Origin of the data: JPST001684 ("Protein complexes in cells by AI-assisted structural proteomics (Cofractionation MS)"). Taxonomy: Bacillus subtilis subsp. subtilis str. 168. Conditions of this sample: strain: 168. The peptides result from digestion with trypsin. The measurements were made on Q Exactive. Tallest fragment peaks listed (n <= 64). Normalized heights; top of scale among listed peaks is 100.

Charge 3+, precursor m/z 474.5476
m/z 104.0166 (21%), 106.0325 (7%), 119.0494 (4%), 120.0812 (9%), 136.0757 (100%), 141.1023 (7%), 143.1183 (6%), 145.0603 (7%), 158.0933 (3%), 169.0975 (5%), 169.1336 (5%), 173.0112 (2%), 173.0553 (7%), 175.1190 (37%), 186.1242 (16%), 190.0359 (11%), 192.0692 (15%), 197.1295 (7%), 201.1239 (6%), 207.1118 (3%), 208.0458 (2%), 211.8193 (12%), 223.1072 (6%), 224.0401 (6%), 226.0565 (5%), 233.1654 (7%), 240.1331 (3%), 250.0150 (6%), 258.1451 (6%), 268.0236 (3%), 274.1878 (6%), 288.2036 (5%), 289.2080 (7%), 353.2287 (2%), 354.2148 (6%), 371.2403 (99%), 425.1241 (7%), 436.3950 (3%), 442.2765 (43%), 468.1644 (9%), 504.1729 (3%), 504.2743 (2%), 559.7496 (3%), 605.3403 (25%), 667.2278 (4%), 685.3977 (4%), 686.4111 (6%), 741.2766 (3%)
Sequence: [Acetyl]-MMNHQFSSLER [high]
Theoretical neutral mass: 1420.6228 Da; Precursor error: -1.3 ppm; Matched intensity: 10%; Bond coverage: 3 of 10; Source protein: Aerobic glycerol-3-phosphate dehydrogenase (glpD, P18158); Protein positions: 1-11; Protein's organism: Bacillus subtilis; Residues the ladder does not order: M1-S7, S8-L9
Peaks accounted for:
imm. F: 120.08
y1-NH3: 158.09
y1: 175.12
y4: 504.27
b9 2+: 559.75
b5-NH3: 667.23